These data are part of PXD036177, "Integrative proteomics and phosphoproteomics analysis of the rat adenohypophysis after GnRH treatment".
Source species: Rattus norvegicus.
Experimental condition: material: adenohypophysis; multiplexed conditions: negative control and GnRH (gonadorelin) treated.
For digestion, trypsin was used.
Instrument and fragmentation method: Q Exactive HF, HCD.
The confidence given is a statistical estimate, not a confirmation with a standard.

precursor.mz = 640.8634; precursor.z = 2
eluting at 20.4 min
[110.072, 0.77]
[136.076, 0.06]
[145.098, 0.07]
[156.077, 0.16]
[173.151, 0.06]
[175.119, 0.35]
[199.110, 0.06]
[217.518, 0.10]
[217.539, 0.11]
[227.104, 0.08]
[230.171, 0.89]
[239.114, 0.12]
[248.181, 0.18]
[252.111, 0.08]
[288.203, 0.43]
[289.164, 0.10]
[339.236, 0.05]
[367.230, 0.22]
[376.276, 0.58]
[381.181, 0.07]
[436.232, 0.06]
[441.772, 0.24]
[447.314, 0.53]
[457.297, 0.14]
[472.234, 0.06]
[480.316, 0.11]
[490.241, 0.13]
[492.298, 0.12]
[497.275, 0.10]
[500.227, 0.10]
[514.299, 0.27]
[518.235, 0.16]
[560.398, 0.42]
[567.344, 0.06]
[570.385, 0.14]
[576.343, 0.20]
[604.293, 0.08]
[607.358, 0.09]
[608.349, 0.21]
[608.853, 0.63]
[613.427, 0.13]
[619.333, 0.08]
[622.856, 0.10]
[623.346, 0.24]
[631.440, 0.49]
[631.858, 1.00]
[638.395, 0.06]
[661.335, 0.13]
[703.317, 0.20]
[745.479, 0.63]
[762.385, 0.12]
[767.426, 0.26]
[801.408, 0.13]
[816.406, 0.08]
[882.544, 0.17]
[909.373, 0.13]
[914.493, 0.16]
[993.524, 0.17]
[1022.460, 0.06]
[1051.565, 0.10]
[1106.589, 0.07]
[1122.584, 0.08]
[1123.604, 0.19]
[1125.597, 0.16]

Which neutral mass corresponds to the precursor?
The value is 1279.712 Da, the product of (m/z − 1.00728) and 2.

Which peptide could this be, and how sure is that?
- [TMT6plex]-HLSAEPELR, 99%

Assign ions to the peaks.
y1 175.119, y2 288.203, y4 514.299, y7 801.408, y8 914.493, b1 367.230, b2 480.316, b3 567.344, b5 767.426, b7 993.524, b8 1106.589, y4-NH3 497.275, a1 339.236, prec-H2O++ 631.858, imm(H) 110.072, tag ion 230.171

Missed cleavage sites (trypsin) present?
No.

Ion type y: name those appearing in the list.
y1, y2, y4, y7 and y8.

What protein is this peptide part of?
Lipase maturation factor 2 (Lmf2, A1L1J9), residues 289 to 297; the same sequence is also encoded elsewhere (other genes: 1).